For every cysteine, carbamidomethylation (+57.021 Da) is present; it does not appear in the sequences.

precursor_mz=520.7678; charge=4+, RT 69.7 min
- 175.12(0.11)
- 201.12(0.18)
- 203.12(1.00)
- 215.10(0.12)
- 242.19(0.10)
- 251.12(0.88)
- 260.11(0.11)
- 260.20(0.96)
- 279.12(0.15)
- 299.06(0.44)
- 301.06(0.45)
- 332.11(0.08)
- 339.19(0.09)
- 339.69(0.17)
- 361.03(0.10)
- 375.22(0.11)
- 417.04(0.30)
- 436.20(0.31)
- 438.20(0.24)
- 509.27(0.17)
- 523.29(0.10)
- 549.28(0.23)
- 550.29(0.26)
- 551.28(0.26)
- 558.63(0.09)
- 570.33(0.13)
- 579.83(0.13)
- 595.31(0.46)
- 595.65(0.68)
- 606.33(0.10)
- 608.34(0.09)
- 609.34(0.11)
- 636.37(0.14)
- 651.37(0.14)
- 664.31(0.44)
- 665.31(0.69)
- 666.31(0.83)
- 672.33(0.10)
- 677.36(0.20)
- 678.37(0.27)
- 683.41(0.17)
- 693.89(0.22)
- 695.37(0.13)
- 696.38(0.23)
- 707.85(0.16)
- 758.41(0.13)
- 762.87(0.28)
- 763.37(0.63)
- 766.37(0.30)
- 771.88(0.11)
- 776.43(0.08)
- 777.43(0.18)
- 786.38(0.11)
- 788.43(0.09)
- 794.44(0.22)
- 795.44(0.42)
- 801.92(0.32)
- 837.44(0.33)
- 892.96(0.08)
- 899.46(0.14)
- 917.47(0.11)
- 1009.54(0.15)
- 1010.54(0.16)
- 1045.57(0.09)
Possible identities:
  FMQASEDLLKEHYIDLK, confident, 99%
Formula: C94H146N22O29S
Calculated monoisotopic mass: 2079.0347 Da
Precursor mass error: +3.6 ppm
Backbone bonds with an ion: 13 of 16
From protein: Nucleoside diphosphate kinase (LOC100765914, G3HBD4)
Residues: 40-56
Precursor neutral mass: 2079.042 Da
Order not shown by the fragments: F1-M2, Y13-I14, L16-K17
Peak annotations:
260.20,y2 +LK
375.22,y3 +D
651.37,y5 +YI
788.43,y6 +H
917.47,y7 +E
1045.57,y8 +K
523.29,y8++
579.83,y9++ +L
636.37,y10++ +L
693.89,y11++ +D
758.41,y12++ +E
801.92,y13++ +S
837.44,y14++ +A
558.63,y14+++
279.12,b2 +FM
242.19,y2-H2O
899.46,y7-H2O
892.96,y15-NH3++
251.12,a2
332.11,SED internal
Probable co-eluting peptide: VPTPNVSVVDLTCR, 3+, precursor 519.61. Ions: y1 175.12, y3 436.20, b5 509.27, y4 549.28, b6 608.34, y5 664.31, b7 695.37, b8 794.44

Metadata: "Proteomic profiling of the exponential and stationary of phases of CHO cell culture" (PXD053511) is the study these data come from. Sample source (organism): Cricetulus griseus. Experimental condition: strain: CHO-K1GS (non-antibody producing); material: cell pellet; medium: CD FortiCHO with 4 mM L-glutamine; treatment: cycloheximide before harvest; dose: 100 µg/ml for 5 min; time: 96 h (exponential phase). For digestion, trypsin was used. Peptides were fragmented with HCD and the spectra were recorded on Orbitrap Eclipse.